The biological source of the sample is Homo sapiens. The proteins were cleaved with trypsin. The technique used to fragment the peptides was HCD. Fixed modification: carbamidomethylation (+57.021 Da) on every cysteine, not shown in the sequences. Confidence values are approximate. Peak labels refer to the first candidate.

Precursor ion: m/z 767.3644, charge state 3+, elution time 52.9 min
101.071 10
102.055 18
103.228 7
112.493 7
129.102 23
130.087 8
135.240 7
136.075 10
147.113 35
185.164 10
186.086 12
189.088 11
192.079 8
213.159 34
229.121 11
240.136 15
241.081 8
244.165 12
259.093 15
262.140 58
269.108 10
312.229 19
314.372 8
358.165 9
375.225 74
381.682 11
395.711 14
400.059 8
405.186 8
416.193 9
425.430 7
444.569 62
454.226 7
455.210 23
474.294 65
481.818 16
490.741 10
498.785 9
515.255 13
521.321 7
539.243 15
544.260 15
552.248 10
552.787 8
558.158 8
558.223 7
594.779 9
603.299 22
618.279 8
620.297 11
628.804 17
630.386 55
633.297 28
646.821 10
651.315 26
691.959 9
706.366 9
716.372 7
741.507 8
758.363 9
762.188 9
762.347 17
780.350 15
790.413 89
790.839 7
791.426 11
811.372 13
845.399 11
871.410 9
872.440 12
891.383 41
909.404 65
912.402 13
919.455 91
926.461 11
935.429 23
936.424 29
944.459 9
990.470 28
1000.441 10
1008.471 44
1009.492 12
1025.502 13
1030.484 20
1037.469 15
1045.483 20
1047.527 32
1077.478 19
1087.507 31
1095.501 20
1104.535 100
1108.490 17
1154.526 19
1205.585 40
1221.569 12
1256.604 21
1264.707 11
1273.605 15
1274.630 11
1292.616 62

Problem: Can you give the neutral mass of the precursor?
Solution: 2299.071 Da, from (m/z − 1.00728) × 3.

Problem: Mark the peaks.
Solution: 147.113 (y1) | 262.140 (y2) | 375.225 (y3) | 474.294 (y4) | 630.386 (y6) | 790.413 (y7) | 395.711 (y7(2+)) | 919.455 (y8) | 1047.527 (y9) | 1104.535 (y10) | 1205.585 (y11) | 603.299 (y11(2+)) | 1292.616 (y12) | 646.821 (y12(2+)) | 405.186 (b3) | 552.248 (b4) | 651.315 (b5) | 780.350 (b6) | 909.404 (b7) | 455.210 (b7(2+)) | 1008.471 (b8) | 1095.501 (b9) | 1077.478 (b19(2+)) | 129.102 (y1-H2O) | 130.087 (y1-NH3) | 1030.484 (y9-NH3) | 515.255 (y9-H2O(2+)) | 1087.507 (y10-NH3) | 544.260 (y10-NH3(2+)) | 594.779 (y11-NH3(2+)) | 240.136 (b2-H2O) | 633.297 (b5-H2O) | 762.347 (b6-H2O) | 381.682 (b6-H2O(2+)) | 845.399 (b7-CH4SO) | 891.383 (b7-H2O) | 990.470 (b8-H2O) | 539.243 (b9-H2O(2+)) | 618.279 (b11-H2O(2+)) | 102.055 (a1) | 185.164 (int(VL-CO)) | 186.086 (int(GQ)) | 189.088 (int(ST)) | 213.159 (int(VL)) | 229.121 (int(VE)) | 241.081 (int(EE-H2O)) | 259.093 (int(EE)) | 312.229 (int(VVL)) | 101.071 (immonium Q)

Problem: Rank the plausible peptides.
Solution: EKM(ox)FVEEVSTGQECGVVLDK - 0.99

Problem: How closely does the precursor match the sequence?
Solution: m/z (calc) = 767.3643; error = +0.1 ppm.

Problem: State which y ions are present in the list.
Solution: y1, y2, y3, y4, y6, y7, y8, y9, y10, y11 and y12.

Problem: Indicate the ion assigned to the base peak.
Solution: The signal at m/z 1104.535 corresponds to y10, namely the last 10 residues (GQECGVVLDK), charge 1+.

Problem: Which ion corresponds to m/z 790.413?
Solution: Peak m/z 790.413 -> y7: the last 7 residues (CGVVLDK), charge 1+.